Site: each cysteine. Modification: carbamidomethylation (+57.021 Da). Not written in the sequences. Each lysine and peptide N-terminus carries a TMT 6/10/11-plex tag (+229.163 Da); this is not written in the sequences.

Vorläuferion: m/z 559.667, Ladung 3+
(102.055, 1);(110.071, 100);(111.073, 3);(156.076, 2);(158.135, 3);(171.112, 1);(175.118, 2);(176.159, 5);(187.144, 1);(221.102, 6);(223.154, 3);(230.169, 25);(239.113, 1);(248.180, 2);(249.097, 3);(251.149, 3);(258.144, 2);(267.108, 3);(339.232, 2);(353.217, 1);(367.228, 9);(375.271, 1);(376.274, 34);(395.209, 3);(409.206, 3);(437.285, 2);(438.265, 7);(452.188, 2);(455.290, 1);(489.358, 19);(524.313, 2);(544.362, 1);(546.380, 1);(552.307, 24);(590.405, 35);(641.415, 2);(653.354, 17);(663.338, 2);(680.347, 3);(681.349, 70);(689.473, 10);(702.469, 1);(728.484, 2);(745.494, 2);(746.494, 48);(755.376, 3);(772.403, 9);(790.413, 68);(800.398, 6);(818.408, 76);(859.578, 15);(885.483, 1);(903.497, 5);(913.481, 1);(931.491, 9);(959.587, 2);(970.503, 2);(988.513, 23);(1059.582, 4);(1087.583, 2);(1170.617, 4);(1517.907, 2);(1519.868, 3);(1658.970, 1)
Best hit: HANEHLGVTLK (99%)
Modifications: only the fixed ones
Calculated mass: 1675.9775 Da
Matched intensity: 91%
Bond coverage: 10 of 10
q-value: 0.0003
Species: Nematostella vectensis
Residues whose order the peaks leave open: none
Interpreted peaks:
* 102.055 = imm(E)
* 110.071 = imm(H)
* 111.073 = imm(H) 13C
* 171.112 = LG internal
* 223.154 = HL-CO internal
* 230.169 = cleaved tag
* 239.113 = EH-CO internal
* 249.097 = EH-H2O internal
* 251.149 = HL internal
* 258.144 = GVT internal
* 267.108 = EH internal
* 339.232 = a1
* 367.228 = b1
* 376.274 = y1
* 438.265 = b2
* 452.188 = ANEH internal
* 489.358 = y2
* 524.313 = a3
* 552.307 = b3
* 590.405 = y3
* 653.354 = a4
* 663.338 = b4-H2O
* 681.349 = b4
* 689.473 = y4
* 728.484 = y5-H2O
* 746.494 = y5
* 790.413 = a5
* 800.398 = b5-H2O
* 818.408 = b5
* 859.578 = y6
* 903.497 = a6
* 913.481 = b6-H2O
* 931.491 = b6
* 970.503 = b7-H2O
* 988.513 = b7
* 1059.582 = a8
* 1087.583 = b8
* 1170.617 = b9-H2O

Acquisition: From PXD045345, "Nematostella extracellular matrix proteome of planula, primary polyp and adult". The sample analysed here came from Nematostella vectensis. The sample: material: decellularized mesoglea (extracellular matrix). Proteolytic enzyme: trypsin. The data come from Q Exactive.